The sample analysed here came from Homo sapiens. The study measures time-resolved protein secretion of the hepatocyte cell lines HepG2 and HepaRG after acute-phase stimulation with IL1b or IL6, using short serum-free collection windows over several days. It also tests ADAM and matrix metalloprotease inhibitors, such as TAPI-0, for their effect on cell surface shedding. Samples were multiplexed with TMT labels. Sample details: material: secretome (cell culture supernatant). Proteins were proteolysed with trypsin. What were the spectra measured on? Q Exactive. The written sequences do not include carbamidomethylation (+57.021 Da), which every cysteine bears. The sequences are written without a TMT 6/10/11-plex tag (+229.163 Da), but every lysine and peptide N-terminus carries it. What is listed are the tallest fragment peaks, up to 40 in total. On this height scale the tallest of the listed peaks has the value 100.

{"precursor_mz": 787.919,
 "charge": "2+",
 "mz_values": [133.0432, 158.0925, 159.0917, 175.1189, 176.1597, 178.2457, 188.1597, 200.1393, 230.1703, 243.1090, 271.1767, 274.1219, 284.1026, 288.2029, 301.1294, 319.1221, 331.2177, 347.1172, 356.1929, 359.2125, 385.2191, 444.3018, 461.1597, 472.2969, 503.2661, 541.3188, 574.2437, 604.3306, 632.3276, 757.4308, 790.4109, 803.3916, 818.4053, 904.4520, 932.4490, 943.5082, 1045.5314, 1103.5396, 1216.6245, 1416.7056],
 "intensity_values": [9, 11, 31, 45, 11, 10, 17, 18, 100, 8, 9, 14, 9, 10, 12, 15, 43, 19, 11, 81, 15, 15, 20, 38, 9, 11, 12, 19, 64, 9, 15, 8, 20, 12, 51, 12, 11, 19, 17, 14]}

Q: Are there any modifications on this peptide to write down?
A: Negative.

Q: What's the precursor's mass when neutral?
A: A neutral mass of 1573.823 Da follows from (m/z − 1.00728) × 2.

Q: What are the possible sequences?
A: EICWNLQNIR
Estimated probability: 99%
Next best: nothing close

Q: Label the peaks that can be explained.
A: 175.1189 y1 +R | 288.2029 y2 +I | 757.4308 y6 | 943.5082 y7 +W | 1103.5396 y8 +C | 1216.6245 y9 +I | 359.2125 b1 +E | 472.2969 b2 +I | 632.3276 b3 +C | 818.4053 b4 +W | 932.4490 b5 +N | 1045.5314 b6 +L | 158.0925 y1-NH3 | 271.1767 y2-NH3 | 385.2191 y3-NH3 | 331.2177 a1 | 444.3018 a2 | 604.3306 a3 | 790.4109 a4 | 904.4520 a5 | 243.1090 internal-QN | 274.1219 internal-IC | 301.1294 internal-WN | 319.1221 internal-CW-CO | 347.1172 internal-CW | 356.1929 internal-NLQ | 461.1597 internal-CWN | 574.2437 internal-ICWN | 133.0432 imm(C(cam)) | 159.0917 imm(W) | 230.1703 intact tag